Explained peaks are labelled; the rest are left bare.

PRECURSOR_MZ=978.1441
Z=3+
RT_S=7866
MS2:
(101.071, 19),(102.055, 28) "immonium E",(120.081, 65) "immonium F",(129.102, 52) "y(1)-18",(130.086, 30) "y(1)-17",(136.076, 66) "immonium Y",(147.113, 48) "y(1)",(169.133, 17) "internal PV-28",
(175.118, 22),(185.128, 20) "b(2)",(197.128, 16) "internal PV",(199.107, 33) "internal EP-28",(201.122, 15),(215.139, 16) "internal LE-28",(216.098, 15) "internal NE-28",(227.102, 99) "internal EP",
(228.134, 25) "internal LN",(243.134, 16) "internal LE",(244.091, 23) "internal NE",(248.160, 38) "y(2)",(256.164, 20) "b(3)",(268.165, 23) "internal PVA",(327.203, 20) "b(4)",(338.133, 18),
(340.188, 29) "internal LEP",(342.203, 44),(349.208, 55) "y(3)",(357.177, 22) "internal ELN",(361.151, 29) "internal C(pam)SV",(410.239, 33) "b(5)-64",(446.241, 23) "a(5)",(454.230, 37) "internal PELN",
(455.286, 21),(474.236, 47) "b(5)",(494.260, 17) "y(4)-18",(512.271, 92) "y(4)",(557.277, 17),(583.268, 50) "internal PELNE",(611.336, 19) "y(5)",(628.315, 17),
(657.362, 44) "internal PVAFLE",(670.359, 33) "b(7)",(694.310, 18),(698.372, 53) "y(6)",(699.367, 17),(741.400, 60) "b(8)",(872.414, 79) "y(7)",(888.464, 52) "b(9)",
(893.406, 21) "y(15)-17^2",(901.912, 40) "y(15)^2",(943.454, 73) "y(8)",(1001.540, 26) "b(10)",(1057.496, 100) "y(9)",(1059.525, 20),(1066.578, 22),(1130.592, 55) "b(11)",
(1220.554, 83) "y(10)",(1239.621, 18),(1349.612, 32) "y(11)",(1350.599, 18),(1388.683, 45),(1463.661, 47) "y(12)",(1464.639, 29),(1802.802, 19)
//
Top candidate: LAAAM(ox)PVAFLEPELNEYNAC(pam)SVYTTK, 90%
Share of listed intensity explained: 84% | Bond coverage: 21 of 25 | Protein match: Ryanodine receptor 1 (Ryr1, E9PZQ0) | Protein's organism: Mus musculus | Neutral mass: 2931.410 Da

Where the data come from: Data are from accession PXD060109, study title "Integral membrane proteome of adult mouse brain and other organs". Organism(s): Mus musculus. Conditions of this sample: genotype: wild type; material: skeletal muscle; extract: integral membrane fraction (carbonate-extracted); time: adult. enzyme=trypsin.